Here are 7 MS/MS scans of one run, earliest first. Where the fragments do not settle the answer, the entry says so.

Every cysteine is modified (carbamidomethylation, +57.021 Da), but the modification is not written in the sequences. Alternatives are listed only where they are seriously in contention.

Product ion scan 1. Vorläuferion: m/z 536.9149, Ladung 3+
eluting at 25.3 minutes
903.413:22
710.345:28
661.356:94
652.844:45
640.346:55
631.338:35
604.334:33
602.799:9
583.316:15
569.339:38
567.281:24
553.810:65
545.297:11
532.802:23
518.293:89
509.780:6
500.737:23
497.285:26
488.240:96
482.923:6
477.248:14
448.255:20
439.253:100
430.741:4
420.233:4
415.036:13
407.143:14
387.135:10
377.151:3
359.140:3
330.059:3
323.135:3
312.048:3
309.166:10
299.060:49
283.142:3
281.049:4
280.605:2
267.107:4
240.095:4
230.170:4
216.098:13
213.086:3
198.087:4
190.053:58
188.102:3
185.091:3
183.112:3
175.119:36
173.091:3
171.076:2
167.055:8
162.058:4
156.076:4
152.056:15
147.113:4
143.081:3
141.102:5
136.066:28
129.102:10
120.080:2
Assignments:
175.119,y1+
567.281,y9++
602.799,y10++
710.345,y12++
190.053,b1+
518.293,y9-H3PO4++
553.810,y10-H3PO4++
604.334,y11-H3PO4++
661.356,y12-H3PO4++
240.095,b2-CH4SO+
387.135,b3-H2O+
162.058,a1+
377.151,a3+
Peptide call: (+42.01)-M(+15.99)NTAPSRPS(+79.97)PTRR
Assignment confidence: 40%
Other possibilities: (+42.01)-M(+15.99)NTAPSRPSPT(+79.97)RR (35%); (+42.01)-M(+15.99)NTAPS(+79.97)RPSPTRR (15%)
Too few site-determining ions to place the modification firmly.

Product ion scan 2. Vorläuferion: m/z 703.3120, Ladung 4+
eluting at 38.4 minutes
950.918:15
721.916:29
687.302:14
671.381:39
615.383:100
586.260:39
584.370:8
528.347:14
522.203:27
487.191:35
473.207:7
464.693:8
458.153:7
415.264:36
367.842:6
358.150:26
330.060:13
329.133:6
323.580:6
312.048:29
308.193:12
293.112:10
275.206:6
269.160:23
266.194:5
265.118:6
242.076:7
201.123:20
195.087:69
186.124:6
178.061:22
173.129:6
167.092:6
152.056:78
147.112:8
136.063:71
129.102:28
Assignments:
147.112,y1+
275.206,y2+
195.087,b2+
358.150,b3+
487.191,b4+
586.260,b5+
687.302,b6+
129.102,y1-H2O+
415.264,y4-H3PO4+
528.347,y5-H3PO4+
615.383,y6-H3PO4+
308.193,y6-H3PO4++
721.916,y15-H3PO4++
464.693,b9-H3PO4++
522.203,b10-H3PO4++
950.918,b19-H3PO4++
167.092,a2+
173.129,int VT-CO
186.124,int GK
201.123,int VT
265.118,int YE-CO
293.112,int YE
Peptide call: GHYEVTGS(+79.97)DDETGKLQGSGVSLAS(+79.97)KK
Assignment confidence: 90%
Other possibilities: none close

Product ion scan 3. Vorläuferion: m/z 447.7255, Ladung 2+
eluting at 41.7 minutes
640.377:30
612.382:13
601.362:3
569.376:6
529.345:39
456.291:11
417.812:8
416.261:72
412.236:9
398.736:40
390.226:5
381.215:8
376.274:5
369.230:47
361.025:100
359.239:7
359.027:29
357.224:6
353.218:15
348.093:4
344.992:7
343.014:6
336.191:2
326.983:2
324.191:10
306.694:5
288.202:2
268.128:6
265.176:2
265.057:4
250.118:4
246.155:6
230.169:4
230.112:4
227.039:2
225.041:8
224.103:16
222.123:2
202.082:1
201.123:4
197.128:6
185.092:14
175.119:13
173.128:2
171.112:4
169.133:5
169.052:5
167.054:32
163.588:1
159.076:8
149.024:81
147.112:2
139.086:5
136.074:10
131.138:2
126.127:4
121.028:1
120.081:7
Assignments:
175.119,y1+
246.155,y2+
359.239,y3+
416.261,y4+
529.345,y5+
265.176,y5++
185.092,b2+
612.382,y6-H3PO4+
306.694,y6-H3PO4++
268.128,b3-H3PO4+
348.093,b3-H2O+
381.215,b4-H3PO4+
398.736,precursor-H3PO4++
Peptide call: SPT(+79.97)LGIAR
Assignment confidence: 90%
Other possibilities: S(+79.97)PTLGIAR (10%)
Too few site-determining ions to place the modification firmly.

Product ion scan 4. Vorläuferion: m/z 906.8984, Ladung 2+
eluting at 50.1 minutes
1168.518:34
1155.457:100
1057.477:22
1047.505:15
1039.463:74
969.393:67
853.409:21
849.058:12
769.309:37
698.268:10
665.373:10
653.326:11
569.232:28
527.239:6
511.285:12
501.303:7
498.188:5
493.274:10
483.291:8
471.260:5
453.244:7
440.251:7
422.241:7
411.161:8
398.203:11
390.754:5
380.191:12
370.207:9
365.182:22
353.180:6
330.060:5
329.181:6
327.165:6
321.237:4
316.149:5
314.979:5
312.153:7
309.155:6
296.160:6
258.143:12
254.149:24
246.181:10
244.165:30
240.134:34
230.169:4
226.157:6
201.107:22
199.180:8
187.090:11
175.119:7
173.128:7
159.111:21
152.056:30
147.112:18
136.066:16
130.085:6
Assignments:
147.112,y1+
244.165,y2+
411.161,y3+
498.188,y4+
569.232,y5+
698.268,y6+
769.309,y7+
969.393,y9+
1155.457,y11+
329.181,b4+
130.085,y1-NH3+
226.157,y2-H2O+
471.260,y5-H3PO4+
1057.477,y11-H3PO4+
254.149,b3-H2O+
398.203,b5-H2O+
511.285,b6-H2O+
240.134,int SLG-H2O
258.143,int SLG
Peptide call: ASLGSLEGEAEAEASS(+79.97)PK
Assignment confidence: 95%
Other possibilities: none close

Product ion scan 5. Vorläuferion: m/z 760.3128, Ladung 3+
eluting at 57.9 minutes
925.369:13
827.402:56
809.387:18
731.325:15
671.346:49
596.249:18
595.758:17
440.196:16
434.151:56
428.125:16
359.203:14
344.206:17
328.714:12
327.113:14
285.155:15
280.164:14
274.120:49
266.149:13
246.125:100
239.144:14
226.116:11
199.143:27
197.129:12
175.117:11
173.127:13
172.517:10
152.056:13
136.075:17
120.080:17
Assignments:
175.117,y1+
359.203,y3+
671.346,y6+
925.369,y8+
274.120,b2+
434.151,b3+
731.325,b6+
827.402,y8-H3PO4+
595.758,y11-H3PO4++
246.125,a2+
197.129,int PV
226.116,int PQ
136.075,immonium Y
Peptide call: CICPSLPYS(+79.97)PVSS(+79.97)PQSSPR
Assignment confidence: 75%
Other possibilities: CICPSLPYS(+79.97)PVS(+79.97)SPQSSPR (5%)
Too few site-determining ions to place the modification firmly.

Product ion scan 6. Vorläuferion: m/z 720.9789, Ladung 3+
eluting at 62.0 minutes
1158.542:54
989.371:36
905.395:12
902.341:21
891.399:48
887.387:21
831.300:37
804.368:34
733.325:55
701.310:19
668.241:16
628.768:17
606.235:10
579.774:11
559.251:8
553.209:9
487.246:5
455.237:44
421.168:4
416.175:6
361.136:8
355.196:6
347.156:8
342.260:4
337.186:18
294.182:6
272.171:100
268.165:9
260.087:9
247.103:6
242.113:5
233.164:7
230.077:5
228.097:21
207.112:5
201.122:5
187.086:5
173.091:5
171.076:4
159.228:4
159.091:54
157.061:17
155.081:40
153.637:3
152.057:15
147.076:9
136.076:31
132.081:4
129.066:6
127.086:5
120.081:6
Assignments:
272.171,y2+
553.209,y4+
668.241,y5+
831.300,y6+
902.341,y7+
989.371,y8+
628.768,y11++
347.156,b4+
606.235,b7+
905.395,b9+
455.237,y4-H3PO4+
733.325,y6-H3PO4+
804.368,y7-H3PO4+
891.399,y8-H3PO4+
1158.542,y11-H3PO4+
579.774,y11-H3PO4++
157.061,b2-H2O+
228.097,b3-H2O+
416.175,b5-H2O+
701.310,b8-H2O+
887.387,b9-H2O+
147.076,a2+
127.086,int PG-CO
155.081,int PG
173.091,int AT
201.122,int LS
230.077,int DN
260.087,int SGD
268.165,int PGL
355.196,int PGLS
361.136,int TSGD
136.076,immonium Y
159.091,immonium W
Peptide call: SSATSGDIWPGLSAYDNS(+79.97)PR
Assignment confidence: 90%
Other possibilities: none close

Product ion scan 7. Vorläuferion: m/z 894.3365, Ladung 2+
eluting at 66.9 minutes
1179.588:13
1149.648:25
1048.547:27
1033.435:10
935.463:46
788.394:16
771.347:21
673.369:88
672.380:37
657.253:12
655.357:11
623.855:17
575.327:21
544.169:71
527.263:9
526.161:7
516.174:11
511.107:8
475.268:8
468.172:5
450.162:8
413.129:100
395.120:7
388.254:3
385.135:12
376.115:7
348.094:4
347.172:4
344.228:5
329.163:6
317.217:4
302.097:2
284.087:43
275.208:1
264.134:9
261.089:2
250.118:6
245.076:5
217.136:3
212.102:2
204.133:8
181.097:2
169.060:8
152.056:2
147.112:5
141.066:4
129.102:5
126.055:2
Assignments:
147.112,y1+
275.208,y2+
771.347,y6+
1033.435,y8+
511.107,b4+
129.102,y1-H2O+
344.228,y3-H3PO4+
475.268,y4-H3PO4+
673.369,y6-H3PO4+
788.394,y7-H3PO4+
935.463,y8-H3PO4+
1048.547,y9-H3PO4+
1179.588,y10-H3PO4+
169.060,b2-H3PO4+
284.087,b3-H3PO4+
413.129,b4-H3PO4+
544.169,b5-H3PO4+
657.253,b6-H3PO4+
245.076,int DE
261.089,int EM
302.097,int GDE
376.115,int DEM
Peptide call: (+42.01)-S(+79.97)GDEMIFDPTMS(+79.97)KK
Assignment confidence: 95%
Other possibilities: none close

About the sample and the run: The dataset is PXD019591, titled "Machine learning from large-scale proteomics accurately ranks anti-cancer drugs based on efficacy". Organism: Homo sapiens. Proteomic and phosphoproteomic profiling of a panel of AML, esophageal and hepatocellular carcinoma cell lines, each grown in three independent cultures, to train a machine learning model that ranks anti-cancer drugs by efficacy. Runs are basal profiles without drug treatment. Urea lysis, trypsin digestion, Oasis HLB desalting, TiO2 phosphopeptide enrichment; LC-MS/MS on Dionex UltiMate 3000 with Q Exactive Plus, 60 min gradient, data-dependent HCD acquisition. Sample details: material: cancer cell line. Enzyme used for proteolysis: trypsin. For these measurements the instrument was Q Exactive Plus.